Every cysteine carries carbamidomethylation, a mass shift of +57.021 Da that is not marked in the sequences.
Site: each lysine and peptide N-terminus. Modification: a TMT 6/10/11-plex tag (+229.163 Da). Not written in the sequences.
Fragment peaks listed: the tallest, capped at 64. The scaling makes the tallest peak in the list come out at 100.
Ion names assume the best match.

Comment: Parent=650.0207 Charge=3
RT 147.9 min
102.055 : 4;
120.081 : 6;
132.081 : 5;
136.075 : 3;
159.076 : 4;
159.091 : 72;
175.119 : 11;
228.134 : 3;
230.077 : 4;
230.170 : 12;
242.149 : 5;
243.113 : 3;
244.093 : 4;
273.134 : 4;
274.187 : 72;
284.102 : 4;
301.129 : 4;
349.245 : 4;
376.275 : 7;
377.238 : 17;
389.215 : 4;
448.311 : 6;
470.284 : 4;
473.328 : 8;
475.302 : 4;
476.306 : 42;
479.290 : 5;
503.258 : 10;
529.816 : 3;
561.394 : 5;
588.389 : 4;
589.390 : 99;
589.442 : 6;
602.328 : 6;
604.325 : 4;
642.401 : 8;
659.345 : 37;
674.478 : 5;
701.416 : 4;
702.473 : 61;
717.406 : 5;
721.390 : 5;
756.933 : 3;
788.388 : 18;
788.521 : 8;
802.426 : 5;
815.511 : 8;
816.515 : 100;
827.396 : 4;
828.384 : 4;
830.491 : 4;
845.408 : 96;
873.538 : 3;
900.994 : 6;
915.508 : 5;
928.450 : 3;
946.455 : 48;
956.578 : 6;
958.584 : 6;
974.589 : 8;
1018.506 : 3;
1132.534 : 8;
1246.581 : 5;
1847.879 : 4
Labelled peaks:
y1 +R	175.119
y2 +V	274.187
y3 +D	389.215
y4 +N	503.258
y5 +V	602.328
y6 +G	659.345
y7 +E	788.388
y8 +G	845.408
y9 +T	946.455
y10 +W	1132.534
y11 +N	1246.581
b1 +F	377.238
b2 +V	476.306
b3 +L	589.390
b4 +I	702.473
b5 +N	816.515
y8-H2O	827.396
y8-NH3	828.384
y9-H2O	928.450
a1	349.245
a2	448.311
a3	561.394
a4	674.478
a5	788.521
int TG	159.076
int IN	228.134
int ND	230.077
int GEG	244.093
int NW-CO	273.134
int NW	301.129
imm E	102.055
imm F	120.081
imm W	159.091
tag ion	230.170
Top hit: FVLINWTGEGVNDVR
Assignment confidence: confident
PTMs: only the fixed ones; Precursor mass error: -0.7 ppm; Bond coverage: 14 of 14; Measured neutral mass: 1947.040 Da

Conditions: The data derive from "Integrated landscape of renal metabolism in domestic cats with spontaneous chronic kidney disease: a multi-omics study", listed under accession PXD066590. Source organism: Felis catus. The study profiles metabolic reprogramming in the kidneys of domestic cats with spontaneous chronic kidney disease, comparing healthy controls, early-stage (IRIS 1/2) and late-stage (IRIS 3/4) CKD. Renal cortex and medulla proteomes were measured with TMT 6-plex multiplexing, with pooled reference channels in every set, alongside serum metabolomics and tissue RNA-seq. Experimental condition: material: kidney medulla. The enzyme used for digestion was trypsin. Instrument: Orbitrap Fusion Lumos.